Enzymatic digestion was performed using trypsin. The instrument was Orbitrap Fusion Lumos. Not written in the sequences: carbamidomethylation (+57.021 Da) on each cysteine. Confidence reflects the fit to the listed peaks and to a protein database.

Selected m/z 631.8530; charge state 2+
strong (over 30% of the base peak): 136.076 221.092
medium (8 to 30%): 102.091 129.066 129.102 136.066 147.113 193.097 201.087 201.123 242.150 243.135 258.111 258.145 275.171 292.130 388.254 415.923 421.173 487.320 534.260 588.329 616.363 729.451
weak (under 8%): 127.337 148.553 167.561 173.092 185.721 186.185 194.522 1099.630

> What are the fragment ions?
136.076: imm Y
221.092: b_2
292.130: b_3
388.254: y_3
201.087: int(AE)
147.113: y_1
616.363: y_5
421.173: b_4
258.145: y_2-NH3
729.451: y_6
129.102: y_1-H2O
129.066: int(GA)
193.097: a_2
487.320: y_4
242.150: int(LQ)
243.135: int(EL)
534.260: b_5
275.171: y_2
1099.630: y_10
173.092: int(AE-CO)

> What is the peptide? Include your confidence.
YGAELIEVLQK
ID confidence: 99%
Could also be: none

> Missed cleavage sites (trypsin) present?
None were missed.

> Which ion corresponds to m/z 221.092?
Identity of m/z 221.092: b_2 - the first 2 residues (YG), charge 1+.